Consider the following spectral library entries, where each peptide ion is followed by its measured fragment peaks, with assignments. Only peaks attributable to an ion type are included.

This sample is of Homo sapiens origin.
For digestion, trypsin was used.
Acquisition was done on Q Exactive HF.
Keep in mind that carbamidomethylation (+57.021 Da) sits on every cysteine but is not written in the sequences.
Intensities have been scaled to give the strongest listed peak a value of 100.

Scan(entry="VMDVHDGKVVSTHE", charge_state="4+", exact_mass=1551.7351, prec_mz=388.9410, mass=np.array([110.071,130.050,148.060,203.121,231.117,267.109,285.119,326.144,352.161,370.184,386.166,400.216,403.206,425.215,428.729,438.212,441.548,441.710,455.191,467.190,473.199,483.199,485.228,486.241,545.769,554.255,554.773,572.267,604.305,661.820,671.335,856.454,971.476]), rel=np.array([100,8,20,27,6,7,60,9,22,12,15,5,12,6,8,10,10,9,7,10,58,7,13,8,6,6,44,56,17,35,21,10,15]), ion=["imm. H","y1-H2O","y1","a2","b2","y2-H2O","y2","STH internal","DVH internal","y10 3+","y3","y7 2+","y11 3+","VSTH internal","y8 2+","HDGK internal","y12 3+","b8 2+","y4-H2O","DVHD internal","y4","MDVH internal","y13 3+","y9 2+","y10-H2O 2+","y5-H2O","y10 2+","y5","y11 2+","y12 2+","y6","y8","y9"])
P(correct): 99%

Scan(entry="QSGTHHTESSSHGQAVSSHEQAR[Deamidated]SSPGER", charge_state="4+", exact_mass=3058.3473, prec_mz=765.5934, mass=np.array([216.098,441.209,458.236,466.203,493.215,494.199,511.224,545.267,629.765,630.260,632.299,640.970,648.284,658.279,658.775,691.303,722.310,731.313,733.983,761.341,761.588,772.358,789.384,799.879,807.849,843.397,850.383,855.398,860.422,883.908,892.419,894.392,971.461,988.480,1117.515,1121.464,1122.454,1139.474]), rel=np.array([5,5,27,6,5,11,6,23,8,12,100,4,7,4,5,9,8,5,6,73,77,7,20,6,4,15,7,4,25,8,13,5,9,22,11,6,7,5]), ion=["b2","y4-NH3","y4","HEQA internal","b5-H2O","b5-NH3","b5","y5","b12-H2O 2+","b12-NH3 2+","y6","y18 3+","b6","b13-H2O 2+","b13-H2O 2+ isotope","b20 3+","b14-H2O 2+","b14 2+","b21 3+","p-NH3 4+","p-NH3 4+ isotope","y7-NH3","y7","y15 2+","b16-NH3 2+","y8-NH3","y24 3+","y16-NH3 2+","y8","y17-NH3 2+","y17 2+","b18-H2O 2+","y9-NH3","y9","y10","b11-H2O","b11-NH3","b11"])
P(correct): 90%